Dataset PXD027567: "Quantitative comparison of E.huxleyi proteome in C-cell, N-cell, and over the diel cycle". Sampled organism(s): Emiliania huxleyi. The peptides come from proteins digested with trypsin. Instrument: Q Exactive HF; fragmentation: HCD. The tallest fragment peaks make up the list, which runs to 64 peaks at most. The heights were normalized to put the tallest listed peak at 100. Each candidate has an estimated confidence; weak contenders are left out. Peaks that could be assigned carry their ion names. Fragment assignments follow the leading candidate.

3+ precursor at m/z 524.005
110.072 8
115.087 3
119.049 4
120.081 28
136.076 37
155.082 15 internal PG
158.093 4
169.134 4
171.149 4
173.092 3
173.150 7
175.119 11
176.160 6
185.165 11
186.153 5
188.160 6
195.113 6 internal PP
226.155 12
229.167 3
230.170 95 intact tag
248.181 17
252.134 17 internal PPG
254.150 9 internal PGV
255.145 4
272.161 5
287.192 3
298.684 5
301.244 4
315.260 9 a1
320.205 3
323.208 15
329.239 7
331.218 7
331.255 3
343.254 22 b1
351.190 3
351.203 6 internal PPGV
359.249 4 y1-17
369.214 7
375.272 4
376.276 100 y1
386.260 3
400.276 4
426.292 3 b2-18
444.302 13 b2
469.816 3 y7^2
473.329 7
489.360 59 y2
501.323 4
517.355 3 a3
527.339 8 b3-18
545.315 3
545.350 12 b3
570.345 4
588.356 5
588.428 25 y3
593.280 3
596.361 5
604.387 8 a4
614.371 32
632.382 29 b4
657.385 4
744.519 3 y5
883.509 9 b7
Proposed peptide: [TMT6plex]-LTTSPPGVVIK[TMT6plex] (prob. 99%)
Mods: a TMT 6/10/11-plex tag on the N-terminus and a TMT 6/10/11-plex tag on K11; Share of listed intensity explained: 59%; Backbone bonds with an ion: 9 of 10; Precursor neutral mass: 1568.993 Da